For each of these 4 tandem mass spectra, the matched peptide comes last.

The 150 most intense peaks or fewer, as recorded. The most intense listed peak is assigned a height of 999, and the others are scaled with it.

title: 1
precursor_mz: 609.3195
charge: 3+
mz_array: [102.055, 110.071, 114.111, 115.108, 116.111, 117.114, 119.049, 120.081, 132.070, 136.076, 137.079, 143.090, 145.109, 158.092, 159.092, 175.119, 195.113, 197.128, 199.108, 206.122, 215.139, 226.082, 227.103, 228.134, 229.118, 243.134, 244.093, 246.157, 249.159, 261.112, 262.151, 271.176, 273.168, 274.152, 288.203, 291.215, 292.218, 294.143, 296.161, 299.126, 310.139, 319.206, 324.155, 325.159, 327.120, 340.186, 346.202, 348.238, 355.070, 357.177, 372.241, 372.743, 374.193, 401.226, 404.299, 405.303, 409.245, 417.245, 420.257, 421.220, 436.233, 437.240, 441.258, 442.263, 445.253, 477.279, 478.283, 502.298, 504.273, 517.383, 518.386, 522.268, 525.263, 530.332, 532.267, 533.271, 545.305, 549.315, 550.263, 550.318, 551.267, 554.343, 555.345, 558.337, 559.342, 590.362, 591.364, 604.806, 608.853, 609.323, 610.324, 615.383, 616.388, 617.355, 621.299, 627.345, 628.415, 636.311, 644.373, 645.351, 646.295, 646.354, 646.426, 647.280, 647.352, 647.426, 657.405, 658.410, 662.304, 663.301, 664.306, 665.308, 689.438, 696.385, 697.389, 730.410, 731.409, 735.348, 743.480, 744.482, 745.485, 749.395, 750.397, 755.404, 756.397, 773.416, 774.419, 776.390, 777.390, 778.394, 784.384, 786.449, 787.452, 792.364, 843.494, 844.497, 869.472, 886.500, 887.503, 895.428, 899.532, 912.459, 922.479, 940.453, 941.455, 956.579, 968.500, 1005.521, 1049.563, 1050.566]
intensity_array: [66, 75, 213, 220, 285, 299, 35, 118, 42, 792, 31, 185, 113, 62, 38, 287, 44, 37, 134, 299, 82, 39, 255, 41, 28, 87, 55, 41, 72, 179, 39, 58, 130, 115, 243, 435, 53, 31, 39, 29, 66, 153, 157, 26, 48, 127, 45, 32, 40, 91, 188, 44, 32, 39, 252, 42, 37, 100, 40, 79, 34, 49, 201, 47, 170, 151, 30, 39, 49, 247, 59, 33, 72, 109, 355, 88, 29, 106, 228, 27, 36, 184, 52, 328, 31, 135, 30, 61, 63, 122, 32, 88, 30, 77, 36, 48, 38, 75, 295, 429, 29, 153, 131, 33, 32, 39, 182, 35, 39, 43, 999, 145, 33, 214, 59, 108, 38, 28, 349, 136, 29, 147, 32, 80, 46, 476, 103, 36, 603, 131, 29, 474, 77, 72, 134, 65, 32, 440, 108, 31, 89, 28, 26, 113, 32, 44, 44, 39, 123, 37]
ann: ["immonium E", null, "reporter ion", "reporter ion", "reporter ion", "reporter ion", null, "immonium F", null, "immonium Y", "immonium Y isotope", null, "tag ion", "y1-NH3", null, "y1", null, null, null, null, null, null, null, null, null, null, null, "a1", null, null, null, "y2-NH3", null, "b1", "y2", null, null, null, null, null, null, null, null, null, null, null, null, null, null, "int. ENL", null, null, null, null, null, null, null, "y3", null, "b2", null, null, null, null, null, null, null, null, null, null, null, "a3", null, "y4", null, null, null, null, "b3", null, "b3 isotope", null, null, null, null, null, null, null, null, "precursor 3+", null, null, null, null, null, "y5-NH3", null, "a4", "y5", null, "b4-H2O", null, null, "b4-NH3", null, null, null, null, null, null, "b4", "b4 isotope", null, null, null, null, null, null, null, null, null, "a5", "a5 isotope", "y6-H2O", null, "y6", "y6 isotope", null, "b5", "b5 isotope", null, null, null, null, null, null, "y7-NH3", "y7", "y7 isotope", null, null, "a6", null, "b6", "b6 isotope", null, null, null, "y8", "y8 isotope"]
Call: [iTRAQ4plex]-EFENLYIENLELR
Match probability: 99%
Elemental formula: C80[13C]3H128N19[15N]O26; Error: -0.7 ppm; Explained intensity: 44%; Order taken from the database: none

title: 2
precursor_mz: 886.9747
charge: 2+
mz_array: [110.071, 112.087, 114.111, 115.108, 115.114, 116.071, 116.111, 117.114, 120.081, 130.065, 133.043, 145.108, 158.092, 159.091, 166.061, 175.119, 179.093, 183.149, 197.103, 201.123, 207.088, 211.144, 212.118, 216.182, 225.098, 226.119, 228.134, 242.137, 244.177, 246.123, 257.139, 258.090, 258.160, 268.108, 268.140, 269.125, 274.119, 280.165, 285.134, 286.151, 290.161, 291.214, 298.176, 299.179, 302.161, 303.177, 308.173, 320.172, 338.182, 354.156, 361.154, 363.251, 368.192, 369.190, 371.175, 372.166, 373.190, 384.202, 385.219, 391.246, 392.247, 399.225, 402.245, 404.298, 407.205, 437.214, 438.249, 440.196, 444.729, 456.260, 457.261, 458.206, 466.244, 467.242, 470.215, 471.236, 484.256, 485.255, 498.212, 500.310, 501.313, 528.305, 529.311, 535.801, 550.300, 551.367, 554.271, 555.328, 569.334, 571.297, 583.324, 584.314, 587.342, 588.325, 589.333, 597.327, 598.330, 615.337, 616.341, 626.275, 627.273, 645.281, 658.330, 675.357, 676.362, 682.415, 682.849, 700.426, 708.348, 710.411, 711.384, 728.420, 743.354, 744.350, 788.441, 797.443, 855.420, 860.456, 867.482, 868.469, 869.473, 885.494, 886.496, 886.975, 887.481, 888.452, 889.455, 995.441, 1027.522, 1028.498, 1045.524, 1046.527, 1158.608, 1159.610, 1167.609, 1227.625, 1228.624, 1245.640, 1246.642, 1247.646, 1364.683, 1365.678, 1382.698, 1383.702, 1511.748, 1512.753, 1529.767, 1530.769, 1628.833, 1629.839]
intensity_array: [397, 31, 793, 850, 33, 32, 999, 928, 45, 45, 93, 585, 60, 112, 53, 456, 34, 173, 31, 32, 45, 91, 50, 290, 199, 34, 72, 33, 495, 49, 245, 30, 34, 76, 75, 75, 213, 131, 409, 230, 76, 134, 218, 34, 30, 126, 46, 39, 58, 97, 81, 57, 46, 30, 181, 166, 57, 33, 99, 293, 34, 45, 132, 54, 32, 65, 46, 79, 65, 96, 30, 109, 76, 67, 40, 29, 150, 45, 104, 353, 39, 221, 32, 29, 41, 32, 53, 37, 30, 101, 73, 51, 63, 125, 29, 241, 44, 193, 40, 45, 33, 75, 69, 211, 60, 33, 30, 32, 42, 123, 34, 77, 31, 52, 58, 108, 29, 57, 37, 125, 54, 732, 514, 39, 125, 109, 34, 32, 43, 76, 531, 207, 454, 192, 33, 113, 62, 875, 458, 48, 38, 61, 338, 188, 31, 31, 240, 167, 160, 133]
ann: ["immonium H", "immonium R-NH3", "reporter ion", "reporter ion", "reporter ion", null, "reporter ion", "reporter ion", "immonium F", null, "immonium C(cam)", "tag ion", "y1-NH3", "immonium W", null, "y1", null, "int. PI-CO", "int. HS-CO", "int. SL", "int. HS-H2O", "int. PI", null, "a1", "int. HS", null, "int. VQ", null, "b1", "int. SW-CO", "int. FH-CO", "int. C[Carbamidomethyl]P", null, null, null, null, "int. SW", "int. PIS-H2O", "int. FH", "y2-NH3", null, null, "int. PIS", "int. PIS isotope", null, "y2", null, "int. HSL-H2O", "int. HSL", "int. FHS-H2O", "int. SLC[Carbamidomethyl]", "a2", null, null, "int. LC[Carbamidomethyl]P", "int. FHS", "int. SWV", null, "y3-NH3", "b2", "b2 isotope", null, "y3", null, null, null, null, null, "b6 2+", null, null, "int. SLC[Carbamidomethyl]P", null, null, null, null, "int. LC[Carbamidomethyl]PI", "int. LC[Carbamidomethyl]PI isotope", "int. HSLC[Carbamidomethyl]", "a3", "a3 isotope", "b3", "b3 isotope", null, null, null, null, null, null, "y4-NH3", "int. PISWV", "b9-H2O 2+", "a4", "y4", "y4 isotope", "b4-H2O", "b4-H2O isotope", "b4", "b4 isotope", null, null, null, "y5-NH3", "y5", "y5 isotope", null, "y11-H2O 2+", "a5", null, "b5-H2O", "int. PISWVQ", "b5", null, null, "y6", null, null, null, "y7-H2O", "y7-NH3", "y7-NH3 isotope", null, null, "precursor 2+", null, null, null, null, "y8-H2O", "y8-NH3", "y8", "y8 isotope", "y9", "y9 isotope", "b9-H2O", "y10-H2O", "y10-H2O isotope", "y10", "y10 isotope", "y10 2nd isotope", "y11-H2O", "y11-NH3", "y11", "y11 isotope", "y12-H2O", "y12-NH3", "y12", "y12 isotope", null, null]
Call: [iTRAQ4plex]-VFHSLC[Carbamidomethyl]PISWVQR
Match probability: 99%
Elemental formula: C79[13C]3H125N22[15N]O19S; Error: +2.0 ppm; Explained intensity: 80%; Order taken from the database: none

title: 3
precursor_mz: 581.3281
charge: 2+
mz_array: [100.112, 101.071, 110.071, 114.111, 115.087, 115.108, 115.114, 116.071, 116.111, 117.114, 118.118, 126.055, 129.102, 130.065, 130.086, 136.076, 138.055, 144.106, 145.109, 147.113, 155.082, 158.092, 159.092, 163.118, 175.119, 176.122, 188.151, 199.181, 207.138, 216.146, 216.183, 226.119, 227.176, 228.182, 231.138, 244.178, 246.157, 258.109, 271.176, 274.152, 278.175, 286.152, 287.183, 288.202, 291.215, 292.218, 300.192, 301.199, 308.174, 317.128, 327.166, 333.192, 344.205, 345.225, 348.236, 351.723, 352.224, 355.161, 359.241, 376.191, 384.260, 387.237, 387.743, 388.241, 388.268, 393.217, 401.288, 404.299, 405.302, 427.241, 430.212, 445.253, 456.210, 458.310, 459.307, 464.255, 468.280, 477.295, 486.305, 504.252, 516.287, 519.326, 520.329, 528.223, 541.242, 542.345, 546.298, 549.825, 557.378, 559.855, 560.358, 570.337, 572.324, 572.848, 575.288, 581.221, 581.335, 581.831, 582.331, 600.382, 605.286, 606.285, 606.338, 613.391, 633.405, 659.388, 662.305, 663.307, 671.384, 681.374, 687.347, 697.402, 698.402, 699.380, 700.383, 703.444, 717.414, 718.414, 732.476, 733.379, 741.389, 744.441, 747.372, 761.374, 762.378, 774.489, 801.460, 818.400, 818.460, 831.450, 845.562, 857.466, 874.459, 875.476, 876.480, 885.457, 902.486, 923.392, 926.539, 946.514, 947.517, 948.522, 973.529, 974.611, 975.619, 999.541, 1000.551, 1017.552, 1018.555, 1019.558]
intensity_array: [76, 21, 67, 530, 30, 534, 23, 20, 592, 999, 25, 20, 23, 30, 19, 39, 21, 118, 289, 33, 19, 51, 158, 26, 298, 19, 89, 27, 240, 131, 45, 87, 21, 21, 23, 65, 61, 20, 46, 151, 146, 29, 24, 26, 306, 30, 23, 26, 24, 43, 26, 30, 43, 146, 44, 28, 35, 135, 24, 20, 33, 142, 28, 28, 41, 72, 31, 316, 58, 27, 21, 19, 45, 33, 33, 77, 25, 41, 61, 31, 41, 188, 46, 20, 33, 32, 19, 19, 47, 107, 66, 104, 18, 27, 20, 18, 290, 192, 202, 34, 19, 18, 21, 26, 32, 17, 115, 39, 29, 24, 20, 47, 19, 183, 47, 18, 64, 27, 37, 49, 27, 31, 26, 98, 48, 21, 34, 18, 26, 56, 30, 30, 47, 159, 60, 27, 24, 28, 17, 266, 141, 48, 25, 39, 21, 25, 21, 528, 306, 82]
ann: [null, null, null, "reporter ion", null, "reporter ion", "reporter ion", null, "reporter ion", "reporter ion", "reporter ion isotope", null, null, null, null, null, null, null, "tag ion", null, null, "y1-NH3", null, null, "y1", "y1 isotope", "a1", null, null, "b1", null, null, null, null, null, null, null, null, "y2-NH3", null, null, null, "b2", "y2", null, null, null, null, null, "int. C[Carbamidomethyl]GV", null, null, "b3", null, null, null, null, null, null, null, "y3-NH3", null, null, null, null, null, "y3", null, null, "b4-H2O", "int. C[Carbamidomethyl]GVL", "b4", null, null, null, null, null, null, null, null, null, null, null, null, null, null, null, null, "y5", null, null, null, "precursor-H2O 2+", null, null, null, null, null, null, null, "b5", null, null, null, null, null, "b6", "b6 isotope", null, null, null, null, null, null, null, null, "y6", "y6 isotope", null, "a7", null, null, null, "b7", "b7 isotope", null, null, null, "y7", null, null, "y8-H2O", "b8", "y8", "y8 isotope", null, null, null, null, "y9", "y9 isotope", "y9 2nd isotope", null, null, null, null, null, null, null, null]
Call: [iTRAQ4plex]-AAGTC[Carbamidomethyl]GVLLR
Match probability: 99%
Elemental formula: C46[13C]3H88N15[15N]O14S; Error: -3.5 ppm; Explained intensity: 43%; Order taken from the database: none

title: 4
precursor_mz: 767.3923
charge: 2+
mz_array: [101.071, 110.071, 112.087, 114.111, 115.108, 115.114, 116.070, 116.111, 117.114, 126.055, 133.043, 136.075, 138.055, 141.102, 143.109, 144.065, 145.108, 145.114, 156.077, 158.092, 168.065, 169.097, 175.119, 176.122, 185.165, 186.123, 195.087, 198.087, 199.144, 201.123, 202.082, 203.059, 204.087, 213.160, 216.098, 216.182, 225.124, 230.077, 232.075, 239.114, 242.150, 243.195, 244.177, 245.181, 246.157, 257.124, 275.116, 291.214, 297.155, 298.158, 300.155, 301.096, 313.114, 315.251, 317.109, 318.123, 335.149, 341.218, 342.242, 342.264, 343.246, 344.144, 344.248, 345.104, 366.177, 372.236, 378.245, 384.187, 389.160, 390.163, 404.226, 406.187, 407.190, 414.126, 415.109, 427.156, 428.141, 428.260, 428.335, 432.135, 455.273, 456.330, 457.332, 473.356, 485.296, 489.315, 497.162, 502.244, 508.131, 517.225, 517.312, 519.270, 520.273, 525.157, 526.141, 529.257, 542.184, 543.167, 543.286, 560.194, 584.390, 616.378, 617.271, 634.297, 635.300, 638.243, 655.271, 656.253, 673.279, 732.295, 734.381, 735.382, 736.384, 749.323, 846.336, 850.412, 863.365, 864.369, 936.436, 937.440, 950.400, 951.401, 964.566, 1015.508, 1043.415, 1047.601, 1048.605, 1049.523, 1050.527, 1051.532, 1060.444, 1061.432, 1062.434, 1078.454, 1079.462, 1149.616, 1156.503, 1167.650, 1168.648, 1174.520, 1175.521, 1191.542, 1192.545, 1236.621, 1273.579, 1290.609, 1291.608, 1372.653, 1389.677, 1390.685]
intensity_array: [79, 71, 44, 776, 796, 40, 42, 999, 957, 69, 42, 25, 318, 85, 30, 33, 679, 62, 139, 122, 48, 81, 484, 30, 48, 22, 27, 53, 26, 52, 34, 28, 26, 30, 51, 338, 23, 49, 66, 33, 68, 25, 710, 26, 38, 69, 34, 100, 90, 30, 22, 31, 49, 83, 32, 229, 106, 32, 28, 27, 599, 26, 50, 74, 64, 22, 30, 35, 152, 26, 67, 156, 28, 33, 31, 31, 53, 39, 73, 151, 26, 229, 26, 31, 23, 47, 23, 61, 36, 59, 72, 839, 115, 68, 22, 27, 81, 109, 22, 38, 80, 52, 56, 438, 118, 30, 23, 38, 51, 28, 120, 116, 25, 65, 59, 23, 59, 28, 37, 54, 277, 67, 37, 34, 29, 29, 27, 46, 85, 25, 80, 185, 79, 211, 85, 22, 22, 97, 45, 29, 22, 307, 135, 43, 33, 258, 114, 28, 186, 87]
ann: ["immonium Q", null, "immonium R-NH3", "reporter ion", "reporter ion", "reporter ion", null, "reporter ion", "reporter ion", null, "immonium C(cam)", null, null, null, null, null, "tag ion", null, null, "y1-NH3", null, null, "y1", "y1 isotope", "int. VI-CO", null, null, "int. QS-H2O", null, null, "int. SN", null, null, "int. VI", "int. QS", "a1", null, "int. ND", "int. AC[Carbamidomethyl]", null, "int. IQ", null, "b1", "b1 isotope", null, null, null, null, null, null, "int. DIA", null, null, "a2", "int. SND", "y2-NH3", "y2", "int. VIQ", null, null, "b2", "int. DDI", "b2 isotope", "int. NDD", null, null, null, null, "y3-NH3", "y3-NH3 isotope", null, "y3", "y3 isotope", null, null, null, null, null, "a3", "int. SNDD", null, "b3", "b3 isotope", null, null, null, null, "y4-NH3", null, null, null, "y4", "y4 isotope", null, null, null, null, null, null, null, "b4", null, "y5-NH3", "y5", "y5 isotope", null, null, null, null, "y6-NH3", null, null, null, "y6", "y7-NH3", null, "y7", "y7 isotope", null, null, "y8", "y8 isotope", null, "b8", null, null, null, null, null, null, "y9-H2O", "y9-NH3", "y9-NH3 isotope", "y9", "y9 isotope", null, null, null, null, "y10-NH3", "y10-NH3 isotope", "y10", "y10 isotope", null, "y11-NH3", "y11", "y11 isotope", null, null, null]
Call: [iTRAQ4plex]-VVIQSNDDIAC[Carbamidomethyl]R
Match probability: 99%
Elemental formula: C60[13C]3H108N19[15N]O22S; Error: -2.5 ppm; Explained intensity: 75%; Order taken from the database: none

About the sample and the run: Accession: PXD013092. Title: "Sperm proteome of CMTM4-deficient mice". The origin of the sample is Mus musculus. Sample details: material: sperm; itraq mix: Cmtm4 knockout and wild type. Protein digestion was performed with trypsin. Instrument: Q Exactive.